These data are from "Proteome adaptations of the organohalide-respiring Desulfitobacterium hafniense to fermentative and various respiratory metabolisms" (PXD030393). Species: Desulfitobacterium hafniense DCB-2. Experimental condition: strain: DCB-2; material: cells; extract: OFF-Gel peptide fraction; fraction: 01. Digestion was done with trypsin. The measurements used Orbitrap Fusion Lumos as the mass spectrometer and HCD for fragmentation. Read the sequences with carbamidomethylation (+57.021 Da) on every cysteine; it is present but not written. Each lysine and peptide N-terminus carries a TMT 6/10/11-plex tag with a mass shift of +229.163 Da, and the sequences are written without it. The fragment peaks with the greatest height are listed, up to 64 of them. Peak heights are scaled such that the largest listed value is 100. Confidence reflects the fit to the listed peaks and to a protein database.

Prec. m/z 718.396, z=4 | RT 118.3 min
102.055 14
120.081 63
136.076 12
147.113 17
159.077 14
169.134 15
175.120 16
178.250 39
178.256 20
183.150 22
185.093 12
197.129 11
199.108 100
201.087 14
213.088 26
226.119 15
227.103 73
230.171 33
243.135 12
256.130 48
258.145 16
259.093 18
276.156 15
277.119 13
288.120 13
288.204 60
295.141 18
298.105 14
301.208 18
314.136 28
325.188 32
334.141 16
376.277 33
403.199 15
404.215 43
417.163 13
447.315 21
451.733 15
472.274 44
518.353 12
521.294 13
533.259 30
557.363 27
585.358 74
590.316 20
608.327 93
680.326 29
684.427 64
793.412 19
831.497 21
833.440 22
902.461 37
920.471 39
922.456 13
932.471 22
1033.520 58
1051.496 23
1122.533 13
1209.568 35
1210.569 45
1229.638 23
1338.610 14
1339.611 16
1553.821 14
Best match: AGNLVFTSGQLPLNPVTGELETDIR (prob. 0.90)
Theoretical neutral mass: 2869.5388 Da | Intensity explained: 34% | Bonds covered: 11 of 24 | Neutral mass: 2869.555 Da
Identified fragments:
ion	m/z
y1	175.120
y2	288.204
y8	932.471
y9	1033.520
y11	1229.638
y14	1553.821
b1	301.208
b3	472.274
b4	585.358
b5	684.427
b6	831.497
a4	557.363
internal-VTG	258.145
internal-TGE	288.120
internal-PLN	325.188
Imm-E	102.055
Imm-F	120.081
whole tag	230.171